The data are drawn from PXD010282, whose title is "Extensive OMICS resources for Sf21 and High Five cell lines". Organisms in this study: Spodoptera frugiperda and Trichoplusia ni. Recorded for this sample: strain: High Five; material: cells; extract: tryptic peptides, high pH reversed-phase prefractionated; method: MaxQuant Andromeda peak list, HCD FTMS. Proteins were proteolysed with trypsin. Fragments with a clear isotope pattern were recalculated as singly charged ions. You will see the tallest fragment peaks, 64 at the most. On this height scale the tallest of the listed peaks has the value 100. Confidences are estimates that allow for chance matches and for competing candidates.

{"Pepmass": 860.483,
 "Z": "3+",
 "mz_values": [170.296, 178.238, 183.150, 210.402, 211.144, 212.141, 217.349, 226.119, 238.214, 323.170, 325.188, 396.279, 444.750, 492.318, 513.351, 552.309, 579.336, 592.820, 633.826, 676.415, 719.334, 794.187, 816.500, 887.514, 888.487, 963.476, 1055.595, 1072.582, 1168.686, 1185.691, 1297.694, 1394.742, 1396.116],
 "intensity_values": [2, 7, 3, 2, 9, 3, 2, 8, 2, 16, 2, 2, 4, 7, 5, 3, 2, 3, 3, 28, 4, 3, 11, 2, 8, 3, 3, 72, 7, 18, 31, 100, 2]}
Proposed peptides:
1. LPAPLPLNLNAAPPQPSPDYPLRK, 90%
Molecular formula: C120H191N31O32
Theoretical neutral mass: 2578.4271 Da
Matched intensity: 87%
Bond coverage: 9 of 23
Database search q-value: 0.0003
Protein: histone deacetylase (LOC113502044, A0A7E5WGG3)
Protein's organism: Trichoplusia ni
Neutral mass: 2578.427 Da
Order not fixed by the main ion series: L1-P2, A3-L5, P6-N8, L9-A12, P14-Q15, P16-S17, P18-D19, P21-K24
Annotated peaks: a2+ at 183.150; b2+ at 211.144; PQ internal at 226.119; PPQ internal at 323.170; PLN internal at 325.188; y7++ at 444.750; b5+ at 492.318; y4+ at 513.351; y5+ at 676.415; b8+ at 816.500; y7+ at 888.487; y9+ at 1072.582; b12-NH3+ at 1168.686; b12+ at 1185.691; y11+ at 1297.694; y12+ at 1394.742